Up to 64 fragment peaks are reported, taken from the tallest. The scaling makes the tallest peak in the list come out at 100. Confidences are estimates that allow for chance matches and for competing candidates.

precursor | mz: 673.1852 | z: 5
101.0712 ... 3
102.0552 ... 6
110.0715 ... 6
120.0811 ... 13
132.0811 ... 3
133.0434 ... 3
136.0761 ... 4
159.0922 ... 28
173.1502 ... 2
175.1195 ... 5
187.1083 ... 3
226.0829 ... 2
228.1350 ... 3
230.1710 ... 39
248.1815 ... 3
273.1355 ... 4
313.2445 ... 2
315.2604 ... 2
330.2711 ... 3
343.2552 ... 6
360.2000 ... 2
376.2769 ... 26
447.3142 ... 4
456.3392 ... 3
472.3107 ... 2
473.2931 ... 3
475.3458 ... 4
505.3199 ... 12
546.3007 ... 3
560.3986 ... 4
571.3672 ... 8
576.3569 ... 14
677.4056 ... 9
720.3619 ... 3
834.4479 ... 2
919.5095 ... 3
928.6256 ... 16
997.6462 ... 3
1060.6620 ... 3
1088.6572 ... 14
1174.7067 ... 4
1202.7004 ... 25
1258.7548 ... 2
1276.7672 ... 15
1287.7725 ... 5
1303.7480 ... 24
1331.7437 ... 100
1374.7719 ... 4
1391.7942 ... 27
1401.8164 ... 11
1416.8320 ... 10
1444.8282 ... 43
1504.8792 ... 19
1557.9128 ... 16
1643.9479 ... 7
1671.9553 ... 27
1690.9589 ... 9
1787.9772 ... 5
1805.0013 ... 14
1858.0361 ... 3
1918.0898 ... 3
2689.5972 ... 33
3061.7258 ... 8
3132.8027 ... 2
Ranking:
- [TMT6plex]-ILDK[TMT6plex]C[Carbamidomethyl]NEIINWLDK[TMT6plex]NQTAEK[TMT6plex] | 99%
PTMs: a TMT 6/10/11-plex tag on the N-terminus, a TMT 6/10/11-plex tag on K4, carbamidomethylation on C5, a TMT 6/10/11-plex tag on K14 and a TMT 6/10/11-plex tag on K20
Molecular formula: C138[13C]16H253N33[15N]4O43S
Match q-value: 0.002
From protein: Heat shock cognate 71 kDa protein (HSPA8, P11142)
Residues: 570-589
Species: Homo sapiens
Stretches of unproven order: N15-Q16
What each peak is: [(101.0712, "immonium Q"), (102.0552, "immonium E"), (133.0434, "immonium C(cam)"), (159.0922, "immonium W"), (228.1350, "int IN"), (230.1710, "whole tag"), (315.2604, "a1"), (343.2552, "b1"), (376.2769, "y1"), (456.3392, "b2"), (472.3107, "int K[TMT6plex]N"), (473.2931, "int DK[TMT6plex]"), (505.3199, "y2"), (571.3672, "b3"), (576.3569, "y3"), (677.4056, "y4"), (919.5095, "y6"), (928.6256, "b4"), (1060.6620, "a5"), (1088.6572, "b5"), (1174.7067, "a6"), (1202.7004, "b6"), (1258.7548, "y7-18"), (1276.7672, "y7"), (1303.7480, "a7"), (1331.7437, "b7"), (1374.7719, "y8-17"), (1391.7942, "y8"), (1416.8320, "a8"), (1444.8282, "b8"), (1504.8792, "y9"), (1557.9128, "b9"), (1671.9553, "b10"), (1690.9589, "y10"), (1787.9772, "y11-17"), (1805.0013, "y11"), (1858.0361, "b11"), (1918.0898, "y12")]

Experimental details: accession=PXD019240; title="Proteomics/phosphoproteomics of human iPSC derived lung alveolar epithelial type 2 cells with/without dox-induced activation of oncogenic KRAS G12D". Taxon: Homo sapiens. Sample details: strain: iPSC line with NKX2-1 GFP and SFTPC tdTomato reporters; material: iPSC-derived alveolar epithelial type 2 cells; genotype: doxycycline-inducible KRAS G12D in AAVS1; extract: whole proteome; tmt mix: doxycycline vs vehicle. Digestion was done with trypsin. Instrument for these spectra: Q Exactive HF-X. The software merged each recognised isotope cluster into one peak at charge 1.